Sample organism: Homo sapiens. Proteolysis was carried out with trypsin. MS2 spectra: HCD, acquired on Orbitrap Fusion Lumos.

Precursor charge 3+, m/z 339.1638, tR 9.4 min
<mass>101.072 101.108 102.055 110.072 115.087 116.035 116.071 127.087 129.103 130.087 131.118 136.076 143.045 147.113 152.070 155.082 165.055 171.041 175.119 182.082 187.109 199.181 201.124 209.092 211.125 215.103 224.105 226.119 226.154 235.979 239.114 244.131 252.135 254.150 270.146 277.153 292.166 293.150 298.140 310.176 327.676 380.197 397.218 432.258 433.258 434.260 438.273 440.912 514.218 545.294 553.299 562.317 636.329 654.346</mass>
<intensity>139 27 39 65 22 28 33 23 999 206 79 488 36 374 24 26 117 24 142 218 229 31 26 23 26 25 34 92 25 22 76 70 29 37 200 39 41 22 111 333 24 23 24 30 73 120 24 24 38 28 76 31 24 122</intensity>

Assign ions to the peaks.
101.108: imm(K)
129.103: y1-H2O
130.087: y1-NH3
136.076: imm(Y)
147.113: y1
211.125: y3-NH3++
277.153: y4++
292.166: y2-H2O
293.150: y2-NH3
298.140: b3-CH4SO
310.176: y2
327.676: y5++
438.273: y3
514.218: b5-CH4SO
553.299: y4
654.346: y5

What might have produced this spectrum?
M[Oxidation]DVTDKYK (prob. 0.99)

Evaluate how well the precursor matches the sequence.
The computed m/z is 339.1637; the error is therefore +0.4 ppm.

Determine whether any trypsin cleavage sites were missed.
Missed sites: 1, after K6.

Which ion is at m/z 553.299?
That's y4 at m/z 553.299, in other words the last 4 residues (DKYK), charge 1+.

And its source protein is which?
Protein-glutamine gamma-glutamyltransferase E (TGM3, Q08188), residues 434 to 441.